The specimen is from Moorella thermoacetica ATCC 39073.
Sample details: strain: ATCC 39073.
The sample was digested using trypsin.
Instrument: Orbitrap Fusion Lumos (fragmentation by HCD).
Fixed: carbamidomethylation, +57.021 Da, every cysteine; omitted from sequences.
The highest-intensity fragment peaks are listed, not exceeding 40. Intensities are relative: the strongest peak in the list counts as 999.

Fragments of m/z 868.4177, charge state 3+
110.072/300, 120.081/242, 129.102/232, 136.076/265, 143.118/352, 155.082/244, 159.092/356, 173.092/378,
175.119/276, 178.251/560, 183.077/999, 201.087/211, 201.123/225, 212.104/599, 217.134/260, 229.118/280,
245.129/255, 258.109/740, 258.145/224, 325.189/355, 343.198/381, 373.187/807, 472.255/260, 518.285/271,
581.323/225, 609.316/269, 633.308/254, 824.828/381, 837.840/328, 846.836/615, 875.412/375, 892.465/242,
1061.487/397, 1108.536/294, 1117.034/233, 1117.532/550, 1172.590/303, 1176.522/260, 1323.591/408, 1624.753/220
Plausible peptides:
  EAGLPFQVHTTVFDWNQDELEK (prob. 0.90)
Molecular formula: C118H171N29O38
Theoretical neutral mass: 2602.2340 Da
Cleavages seen: 10 of 21
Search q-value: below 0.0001
Order taken from the database: E1-A2, P5-H9, T10-V12, N16-Q17, E19-K22
Fragment annotation: 110.072 [imm(H)], 120.081 [imm(F)], 129.102 [y1-H2O], 159.092 [imm(W)], 173.092 [a2], 183.077 [b2-H2O], 201.087 [b2], 201.123 [internal TV], 217.134 [internal PF-CO], 245.129 [internal PF], 258.109 [b3], 258.145 [y2-H2O], 373.187 [internal PFQ], 472.255 [internal PFQV], 518.285 [y4], 609.316 [internal PFQVH], 633.308 [y5], 875.412 [y7], 1061.487 [y8], 1117.034 [y18++], 1117.532 [y18++ 13C], 1176.522 [y9], 1323.591 [y10], 1624.753 [y13]